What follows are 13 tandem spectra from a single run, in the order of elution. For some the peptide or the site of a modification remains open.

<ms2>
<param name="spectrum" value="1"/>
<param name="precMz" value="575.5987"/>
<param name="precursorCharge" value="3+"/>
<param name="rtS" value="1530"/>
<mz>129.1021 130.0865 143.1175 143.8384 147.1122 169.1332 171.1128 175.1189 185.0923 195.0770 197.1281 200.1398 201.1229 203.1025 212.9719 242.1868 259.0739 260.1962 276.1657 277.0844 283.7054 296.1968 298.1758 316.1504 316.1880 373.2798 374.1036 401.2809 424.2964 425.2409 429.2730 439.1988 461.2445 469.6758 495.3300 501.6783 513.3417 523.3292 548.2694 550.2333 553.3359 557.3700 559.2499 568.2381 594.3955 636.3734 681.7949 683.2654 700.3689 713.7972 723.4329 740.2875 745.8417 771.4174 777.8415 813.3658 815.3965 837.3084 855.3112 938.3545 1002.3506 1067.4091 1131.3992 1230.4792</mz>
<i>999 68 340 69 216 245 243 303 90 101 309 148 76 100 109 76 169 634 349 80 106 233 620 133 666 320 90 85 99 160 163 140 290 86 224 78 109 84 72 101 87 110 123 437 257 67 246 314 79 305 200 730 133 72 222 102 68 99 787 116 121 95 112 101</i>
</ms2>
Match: VAKPVVEM[Oxidation]DGDEM[Dioxidation]TR [0.90]
Molecular formula: C69H117N19O28S2 | Precursor error: -0.8 ppm | Share of listed intensity explained: 55% | Precursor neutral mass: 1723.774 Da
Assigned peaks: y7 855.3112, y6 740.2875, y4 568.2381, y2 276.1657, a2 143.1175, y5 683.2654, PV internal 197.1281, y12++ 713.7972, y1 175.1189, b6 594.3955, y12-CH4SO++ 681.7949, PV-CO internal 169.1332, b2 171.1128, PVV internal 296.1968, b5 495.3300, y13++ 777.8415, b7 723.4329, EM[Oxidation]-H2O internal 259.0739, PVVE internal 425.2409, AK internal 200.1398, y3 439.1988, y13-CH4SO++ 745.8417, y8 1002.3506, y8-CH4SO 938.3545, y9 1131.3992, y14++ 813.3658, y4-H2O 550.2333, y10 1230.4792, y7-H2O 837.3084, y8-CH4SO++ 469.6758, EM[Oxidation] internal 277.0844, y8++ 501.6783

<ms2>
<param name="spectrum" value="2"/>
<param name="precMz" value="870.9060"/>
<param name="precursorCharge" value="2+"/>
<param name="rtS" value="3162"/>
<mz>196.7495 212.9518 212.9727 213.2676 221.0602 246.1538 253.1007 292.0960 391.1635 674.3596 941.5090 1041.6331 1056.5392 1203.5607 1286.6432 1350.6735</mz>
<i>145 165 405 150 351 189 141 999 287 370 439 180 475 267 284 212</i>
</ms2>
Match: M[Dioxidation]GAVFM[Oxidation]DAPVSGGVGAAR [0.40]
Precursor neutral mass: 1739.797 Da
Assigned peaks: b3 292.0960, y12 1056.5392, y11 941.5090, y8 674.3596, b2 221.0602, b4 391.1635, y14-CH4SO 1286.6432, y13 1203.5607, y14 1350.6735, y2 246.1538

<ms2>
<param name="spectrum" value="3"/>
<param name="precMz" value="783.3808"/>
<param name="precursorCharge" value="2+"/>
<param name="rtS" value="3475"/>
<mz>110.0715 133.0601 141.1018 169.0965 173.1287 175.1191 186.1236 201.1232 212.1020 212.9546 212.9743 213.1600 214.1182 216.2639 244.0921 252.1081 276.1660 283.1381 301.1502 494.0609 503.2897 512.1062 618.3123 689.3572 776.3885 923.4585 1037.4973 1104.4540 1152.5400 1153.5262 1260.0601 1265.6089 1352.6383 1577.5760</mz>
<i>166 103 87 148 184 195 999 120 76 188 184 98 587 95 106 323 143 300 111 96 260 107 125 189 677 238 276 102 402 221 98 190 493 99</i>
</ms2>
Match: NVSLN[Deamidated]NFSADQVTR [0.98]
Molecular formula: C65H104N20O25 | Precursor error: -0.7 ppm | Share of listed intensity explained: 72% | Precursor neutral mass: 1564.747 Da
Assigned peaks: a2 186.1236, y7 776.3885, b2 214.1182, y12 1352.6383, y10 1152.5400, b3-H2O 283.1381, y9 1037.4973, y4 503.2897, y8 923.4585, y1 175.1191, y11 1265.6089, y6 689.3572, SL-CO internal 173.1287, y2 276.1660, y5 618.3123, SL internal 201.1232, b3 301.1502, DQ internal 244.0921

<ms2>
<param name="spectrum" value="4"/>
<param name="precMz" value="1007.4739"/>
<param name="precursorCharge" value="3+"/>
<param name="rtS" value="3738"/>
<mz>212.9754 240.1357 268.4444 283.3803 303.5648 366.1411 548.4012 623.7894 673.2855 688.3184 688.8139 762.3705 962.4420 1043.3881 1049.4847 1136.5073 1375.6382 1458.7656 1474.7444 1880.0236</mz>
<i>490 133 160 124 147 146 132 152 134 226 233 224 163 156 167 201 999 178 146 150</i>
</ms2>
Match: AQDESSALDTAGVEAVVPAASSAETQSGAGNK at M+2 [0.50]; else AQ[Deamidated]DESSALDTAGVEAVVPAASSAETQSGAGNK at M+1 [0.10]
Precursor neutral mass: 3019.400 Da (M+2 peak)
Assigned peaks for the first candidate: y15 1375.6382, y15++ M+1 688.8139, y15++ 688.3184, y8 762.3705, y12 1136.5073, y11 1049.4847, y10 962.4420

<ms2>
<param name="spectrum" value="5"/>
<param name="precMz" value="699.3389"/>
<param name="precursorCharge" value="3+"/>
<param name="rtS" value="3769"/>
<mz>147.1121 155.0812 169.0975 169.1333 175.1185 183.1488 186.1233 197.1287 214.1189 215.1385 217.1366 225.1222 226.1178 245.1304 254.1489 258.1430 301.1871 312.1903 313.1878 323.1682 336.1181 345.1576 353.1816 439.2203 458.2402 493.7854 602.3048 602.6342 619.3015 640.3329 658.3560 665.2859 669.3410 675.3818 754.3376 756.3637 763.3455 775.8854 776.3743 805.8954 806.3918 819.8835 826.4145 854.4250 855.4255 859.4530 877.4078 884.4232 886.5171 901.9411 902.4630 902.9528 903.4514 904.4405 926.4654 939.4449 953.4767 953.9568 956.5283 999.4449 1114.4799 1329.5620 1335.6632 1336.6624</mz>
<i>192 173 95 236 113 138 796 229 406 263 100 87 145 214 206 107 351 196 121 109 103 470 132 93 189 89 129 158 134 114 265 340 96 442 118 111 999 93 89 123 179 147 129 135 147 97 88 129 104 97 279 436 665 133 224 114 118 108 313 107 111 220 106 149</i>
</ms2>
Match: NVMLLPVGSADDGAHSQNE[Methyl]K [0.60]
Precursor neutral mass: 2094.995 Da
Assigned peaks: y15++ 763.3455, a2 186.1233, b3 345.1576, b2 214.1189, y13++ 665.2859, y13 1329.5620, PVG internal 254.1489, y1 147.1121, b4 458.2402, y16++ 819.8835, y5 619.3015, y8 884.4232, y15-H2O++ 754.3376, y6 756.3637, y10 1114.4799, y9 999.4449

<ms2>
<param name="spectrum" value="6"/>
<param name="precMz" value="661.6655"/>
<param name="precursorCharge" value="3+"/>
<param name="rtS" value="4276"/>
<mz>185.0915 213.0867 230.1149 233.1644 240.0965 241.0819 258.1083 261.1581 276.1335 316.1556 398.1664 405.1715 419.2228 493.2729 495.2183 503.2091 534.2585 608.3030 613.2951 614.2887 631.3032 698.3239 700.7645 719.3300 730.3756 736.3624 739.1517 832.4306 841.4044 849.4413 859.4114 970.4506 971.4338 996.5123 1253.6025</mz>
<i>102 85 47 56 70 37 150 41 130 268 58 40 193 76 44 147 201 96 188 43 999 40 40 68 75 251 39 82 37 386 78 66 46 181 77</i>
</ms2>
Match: DPPANIQLFQEVPN[Deamidated]GQSK [0.98]
Molecular formula: C87H135N23O30 | Precursor error: +0.1 ppm | Share of listed intensity explained: 89% | Precursor neutral mass: 1981.975 Da
Assigned peaks: y6 631.3032, b8 849.4413, y6++ 316.1556, b7 736.3624, y5 534.2585, y4 419.2228, y6-H2O 613.2951, b9 996.5123, QE internal 258.1083, FQ internal 276.1335, a2 185.0915, b6 608.3030, b2 213.0867, y8 859.4114, b11 1253.6025, PPANI internal 493.2729, y7 730.3756, QE-H2O internal 240.0965, b7-NH3 719.3300, y9-NH3 970.4506, PN[Deamidated]GQ internal 398.1664, LF-CO internal 233.1644, QE-CO internal 230.1149, b5 495.2183, LF internal 261.1581, y8-H2O 841.4044

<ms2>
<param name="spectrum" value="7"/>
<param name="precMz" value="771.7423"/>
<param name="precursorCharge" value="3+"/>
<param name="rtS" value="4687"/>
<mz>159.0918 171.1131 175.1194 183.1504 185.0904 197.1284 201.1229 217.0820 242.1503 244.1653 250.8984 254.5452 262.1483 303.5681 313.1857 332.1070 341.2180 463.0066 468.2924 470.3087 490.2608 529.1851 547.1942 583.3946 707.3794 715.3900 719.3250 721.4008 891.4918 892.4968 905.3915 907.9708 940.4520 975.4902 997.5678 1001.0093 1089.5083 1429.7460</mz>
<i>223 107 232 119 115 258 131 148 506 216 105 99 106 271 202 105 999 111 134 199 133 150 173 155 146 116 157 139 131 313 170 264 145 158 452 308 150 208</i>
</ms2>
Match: AAVAWEAGKPLSIEEVEVAPPK, carrying a sodium ion in place of a proton (+21.982 Da) at an undetermined site [0.40]
Precursor neutral mass: 2312.205 Da
Assigned peaks: y3 341.2180, b3 242.1503, y18++ 1001.0093, y17++ 907.9708, imm(W) 159.0918, y2 244.1653, y13 1429.7460, b4 313.1857, LS internal 201.1229, y13++ 715.3900, y3++ 171.1131

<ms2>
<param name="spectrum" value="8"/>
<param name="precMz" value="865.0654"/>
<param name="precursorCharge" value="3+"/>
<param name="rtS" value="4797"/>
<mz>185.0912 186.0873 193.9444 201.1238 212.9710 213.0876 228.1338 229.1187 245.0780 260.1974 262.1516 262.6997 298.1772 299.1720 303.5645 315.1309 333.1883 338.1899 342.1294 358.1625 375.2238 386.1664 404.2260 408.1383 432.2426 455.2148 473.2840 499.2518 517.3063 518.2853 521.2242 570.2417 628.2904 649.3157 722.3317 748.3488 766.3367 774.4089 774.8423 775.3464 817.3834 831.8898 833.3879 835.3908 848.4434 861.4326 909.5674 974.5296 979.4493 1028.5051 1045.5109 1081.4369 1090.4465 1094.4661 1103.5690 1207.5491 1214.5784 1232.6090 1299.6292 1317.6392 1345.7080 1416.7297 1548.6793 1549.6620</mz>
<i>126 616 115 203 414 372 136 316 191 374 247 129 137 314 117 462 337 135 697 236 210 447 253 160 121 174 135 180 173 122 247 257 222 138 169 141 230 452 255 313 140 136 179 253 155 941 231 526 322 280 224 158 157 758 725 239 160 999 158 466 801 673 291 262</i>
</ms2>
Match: LDEYLNSPLPDEIDENSME[Methyl]DIK [0.80]; else LDEYLNSPLPDEIDE[Methyl]NSMEDIK [0.05]
Precursor neutral mass: 2592.174 Da
Assigned peaks for the first candidate: y9 1094.4661, PDE internal 342.1294, y2 260.1974, y8 979.4493, b2 229.1187, y13++ M+1 775.3464, y13 1548.6793, b9-NH3 1028.5051, PDEID internal 570.2417, y13++ 774.8423, b7 835.3908, b4 521.2242, y10 1207.5491, b3 358.1625, y13-NH3++ 766.3367, b9 1045.5109, y3 375.2238, a2 201.1238, LPDE internal 455.2148, DEY internal 408.1383, b6 748.3488, b7-H2O 817.3834, y5 649.3157, SPL internal 298.1772, y4 518.2853

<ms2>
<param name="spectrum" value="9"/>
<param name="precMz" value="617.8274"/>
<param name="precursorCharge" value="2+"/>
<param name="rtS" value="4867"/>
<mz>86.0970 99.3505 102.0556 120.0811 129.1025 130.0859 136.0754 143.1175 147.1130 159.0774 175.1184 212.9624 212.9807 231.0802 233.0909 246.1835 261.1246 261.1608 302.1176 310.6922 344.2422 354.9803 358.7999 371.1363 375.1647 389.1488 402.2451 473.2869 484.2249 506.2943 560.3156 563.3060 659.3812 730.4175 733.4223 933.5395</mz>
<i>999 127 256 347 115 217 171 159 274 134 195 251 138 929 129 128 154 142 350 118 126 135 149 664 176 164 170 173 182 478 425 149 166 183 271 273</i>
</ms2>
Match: [Formyl]-MAASLLNPYVK [0.90]
Molecular formula: C56H91N13O16S | Precursor error: -2.0 ppm | Share of listed intensity explained: 62% | Precursor neutral mass: 1233.640 Da
Assigned peaks: imm(L/I) 86.0970, b2 231.0802, b4-H2O 371.1363, y4 506.2943, b3 302.1176, y1 147.1130, y8 933.5395, y6 733.4223, y1-NH3 130.0859, b5-H2O 484.2249, NPY internal 375.1647, imm(Y) 136.0754, b4 389.1488, PY internal 261.1246, AS internal 159.0774, y2 246.1835, y1-H2O 129.1025

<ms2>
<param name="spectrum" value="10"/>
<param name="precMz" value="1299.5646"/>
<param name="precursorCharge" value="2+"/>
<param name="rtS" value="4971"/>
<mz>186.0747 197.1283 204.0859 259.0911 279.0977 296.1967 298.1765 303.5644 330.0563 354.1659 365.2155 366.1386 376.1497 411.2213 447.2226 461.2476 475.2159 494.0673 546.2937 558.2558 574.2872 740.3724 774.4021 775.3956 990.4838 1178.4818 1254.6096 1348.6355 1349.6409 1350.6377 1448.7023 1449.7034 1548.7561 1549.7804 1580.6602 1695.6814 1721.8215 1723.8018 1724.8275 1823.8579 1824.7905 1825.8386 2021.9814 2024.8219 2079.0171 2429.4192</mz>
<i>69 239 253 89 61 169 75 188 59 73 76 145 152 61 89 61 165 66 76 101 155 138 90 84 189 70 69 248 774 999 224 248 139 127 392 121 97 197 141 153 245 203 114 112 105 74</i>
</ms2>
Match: DYPVVSIEDPFDQDDW[Oxidation]EAWQK [0.30]; else DYPVVSIEDP[Oxidation]FDQDDWEAWQK [0.05]
Precursor neutral mass: 2597.115 Da
Assigned peaks for the first candidate: y12 1580.6602, b4 475.2159, b5 574.2872, b3 376.1497, y13 1695.6814, y16 2024.8219, b7 774.4021, a4 447.2226, a5 546.2937, b2 279.0977, y3 461.2476

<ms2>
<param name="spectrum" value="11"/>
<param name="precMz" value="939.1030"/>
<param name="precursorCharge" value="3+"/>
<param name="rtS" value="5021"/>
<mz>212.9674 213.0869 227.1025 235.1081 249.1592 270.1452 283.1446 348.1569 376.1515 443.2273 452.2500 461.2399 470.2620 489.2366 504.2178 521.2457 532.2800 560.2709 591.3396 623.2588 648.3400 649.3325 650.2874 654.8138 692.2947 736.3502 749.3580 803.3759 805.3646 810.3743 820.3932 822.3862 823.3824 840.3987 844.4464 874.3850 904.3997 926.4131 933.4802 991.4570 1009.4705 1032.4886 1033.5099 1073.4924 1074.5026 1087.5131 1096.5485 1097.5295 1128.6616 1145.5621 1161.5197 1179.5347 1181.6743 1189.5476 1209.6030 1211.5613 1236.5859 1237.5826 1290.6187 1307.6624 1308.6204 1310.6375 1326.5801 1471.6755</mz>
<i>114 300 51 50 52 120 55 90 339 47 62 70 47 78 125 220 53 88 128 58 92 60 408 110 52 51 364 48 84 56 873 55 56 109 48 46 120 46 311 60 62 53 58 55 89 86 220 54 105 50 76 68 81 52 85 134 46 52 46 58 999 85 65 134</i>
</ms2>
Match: STVSLTC[Propionamide]M[Oxidation]VTSFYPDYIAVEW[Dioxidation]QR [0.40]
Precursor neutral mass: 2814.287 Da
Assigned peaks: y10 1308.6204, y6 820.3932, y4 650.2874, y5 749.3580, YPD internal 376.1515, y7 933.4802, PD internal 213.0869, y8 1096.5485, y3 521.2457, y11 1471.6755, y9 1211.5613, y3-NH3 504.2178, b3-H2O 270.1452, y10++ 654.8138, M[Oxidation]VT internal 348.1569, PDYIA internal 560.2709, PDYI internal 489.2366, b11-H2O 1179.5347, b9 1009.4705, b9-H2O 991.4570, y11++ 736.3502, SF internal 235.1081, y6-NH3 803.3759, b5-H2O 470.2620, y10-H2O 1290.6187

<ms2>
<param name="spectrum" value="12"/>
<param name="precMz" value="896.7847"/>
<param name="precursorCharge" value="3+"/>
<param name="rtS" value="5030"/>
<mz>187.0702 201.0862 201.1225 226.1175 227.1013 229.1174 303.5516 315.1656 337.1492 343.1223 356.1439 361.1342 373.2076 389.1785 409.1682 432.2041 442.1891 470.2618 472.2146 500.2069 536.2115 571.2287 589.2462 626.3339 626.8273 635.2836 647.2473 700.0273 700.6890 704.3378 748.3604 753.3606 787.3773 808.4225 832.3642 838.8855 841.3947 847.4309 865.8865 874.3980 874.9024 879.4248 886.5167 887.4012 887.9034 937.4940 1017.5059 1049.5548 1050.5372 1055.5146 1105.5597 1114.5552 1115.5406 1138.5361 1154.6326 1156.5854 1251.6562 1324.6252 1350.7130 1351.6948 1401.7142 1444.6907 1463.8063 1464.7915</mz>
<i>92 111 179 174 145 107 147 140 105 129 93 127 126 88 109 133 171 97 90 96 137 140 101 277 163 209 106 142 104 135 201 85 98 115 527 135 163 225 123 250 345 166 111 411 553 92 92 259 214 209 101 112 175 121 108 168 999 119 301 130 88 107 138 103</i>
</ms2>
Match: unidentified
Precursor neutral mass: 2687.332 Da

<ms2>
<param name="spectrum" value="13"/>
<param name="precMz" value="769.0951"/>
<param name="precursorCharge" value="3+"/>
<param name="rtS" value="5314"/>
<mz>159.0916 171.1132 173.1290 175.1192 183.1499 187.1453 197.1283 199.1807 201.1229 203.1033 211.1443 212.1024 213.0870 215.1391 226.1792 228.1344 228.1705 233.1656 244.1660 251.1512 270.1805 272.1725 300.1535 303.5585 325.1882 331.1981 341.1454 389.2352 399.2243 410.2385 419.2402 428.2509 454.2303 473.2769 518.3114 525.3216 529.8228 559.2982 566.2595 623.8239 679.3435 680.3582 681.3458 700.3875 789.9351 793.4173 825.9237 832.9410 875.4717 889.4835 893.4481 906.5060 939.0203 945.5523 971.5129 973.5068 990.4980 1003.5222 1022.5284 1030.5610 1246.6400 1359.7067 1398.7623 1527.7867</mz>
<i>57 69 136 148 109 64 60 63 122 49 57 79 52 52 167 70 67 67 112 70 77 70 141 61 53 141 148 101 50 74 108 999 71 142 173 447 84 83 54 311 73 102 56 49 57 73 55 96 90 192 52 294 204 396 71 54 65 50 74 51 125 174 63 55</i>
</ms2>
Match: VKLEGHELPNELPAHLVPPSK at M+1 [0.99]
Molecular formula: C105H170N28O30 | Share of listed intensity explained: 63% | Precursor neutral mass: 2304.263 Da (M+1 peak)
Assigned peaks: y4 428.2509, y9 945.5523, b11++ 623.8239, b8 906.5060, b17++ 939.0203, b16++ 889.4835, b12 1359.7067, PAHLV internal 518.3114, PNE internal 341.1454, y9++ 473.2769, LEG internal 300.1535, y3 331.1981, b11 1246.6400, LPAH internal 419.2402, b12++ 680.3582, y7++ 389.2352, b15++ 832.9410, y10++ 529.8228, b10++ 559.2982, PN internal 212.1024, y4-H2O 410.2385, b7 793.4173, ELPN internal 454.2303, HL internal 251.1512, b2 228.1705, y13 1398.7623, VP internal 197.1283, b2-NH3 211.1443, y18-H2O++ 973.5068, LPN internal 325.1882, y19-NH3++ 1030.5610

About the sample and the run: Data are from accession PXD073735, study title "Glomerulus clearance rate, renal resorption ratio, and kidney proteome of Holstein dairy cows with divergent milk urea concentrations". The sample derives from Bos taurus. Conditions of this sample: strain: German Holstein; material: kidney cortex and medulla; medium: total mixed ration, 15% crude protein. Proteins were cut into peptides with trypsin. Acquisition instrument: Q Exactive HF.